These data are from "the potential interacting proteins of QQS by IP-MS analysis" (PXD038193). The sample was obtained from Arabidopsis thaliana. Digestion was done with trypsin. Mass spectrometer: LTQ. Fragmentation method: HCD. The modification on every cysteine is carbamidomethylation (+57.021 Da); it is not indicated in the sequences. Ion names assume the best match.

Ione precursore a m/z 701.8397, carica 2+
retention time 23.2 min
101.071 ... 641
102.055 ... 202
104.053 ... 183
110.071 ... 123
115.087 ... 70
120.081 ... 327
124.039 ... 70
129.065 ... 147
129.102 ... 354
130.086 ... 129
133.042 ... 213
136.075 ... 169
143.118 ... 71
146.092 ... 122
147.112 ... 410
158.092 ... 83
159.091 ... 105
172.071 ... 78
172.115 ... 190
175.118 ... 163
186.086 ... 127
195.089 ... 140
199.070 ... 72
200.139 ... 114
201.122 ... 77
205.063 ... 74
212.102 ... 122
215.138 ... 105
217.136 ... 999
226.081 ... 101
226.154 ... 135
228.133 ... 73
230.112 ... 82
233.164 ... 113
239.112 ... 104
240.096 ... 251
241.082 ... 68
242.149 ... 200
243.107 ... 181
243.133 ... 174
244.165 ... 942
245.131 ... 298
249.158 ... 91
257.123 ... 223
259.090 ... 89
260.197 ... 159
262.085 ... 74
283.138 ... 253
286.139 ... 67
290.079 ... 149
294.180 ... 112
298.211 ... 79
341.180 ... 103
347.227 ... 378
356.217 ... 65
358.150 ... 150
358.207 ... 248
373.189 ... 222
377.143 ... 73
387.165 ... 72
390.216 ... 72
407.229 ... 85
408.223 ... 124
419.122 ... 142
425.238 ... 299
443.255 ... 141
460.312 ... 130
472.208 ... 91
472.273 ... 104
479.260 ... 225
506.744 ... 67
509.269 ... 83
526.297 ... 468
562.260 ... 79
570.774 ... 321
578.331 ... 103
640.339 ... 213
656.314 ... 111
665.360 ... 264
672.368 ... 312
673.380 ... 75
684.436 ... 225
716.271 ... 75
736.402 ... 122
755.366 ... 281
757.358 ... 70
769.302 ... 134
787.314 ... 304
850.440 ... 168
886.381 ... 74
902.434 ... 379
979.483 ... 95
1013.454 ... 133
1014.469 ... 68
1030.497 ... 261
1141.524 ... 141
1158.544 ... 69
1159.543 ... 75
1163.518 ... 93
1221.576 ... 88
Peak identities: {"y1": 147.112, "y2": 244.165, "y3": 358.207, "y5": 526.297, "y6": 640.339, "y7": 755.366, "y8": 902.434, "y9": 1030.497, "y10": 1158.544, "b2": 245.131, "b3": 373.189, "y1-H2O": 129.102, "y1-NH3": 130.086, "y2-H2O": 226.154, "y3-NH3": 341.180, "y5-NH3": 509.269, "y9-H2O++": 506.744, "y10-H2O++": 570.774, "a2": 217.136, "int(NPA)": 283.138, "int(FDN)": 377.143, "imm(Q)": 101.071, "imm(M)": 104.053, "imm(F)": 120.081, "y10 13C": 1159.543}
Best match: MLQQFDNPANPK (high)
Molecular formula: C61H95N17O19S; Mass error: -4.4 ppm; Share of listed intensity explained: 43%; Backbone bonds with an ion: 9 of 11; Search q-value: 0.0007; Neutral mass: 1401.665 Da; Stretches of unproven order: M1-L2, P8-A9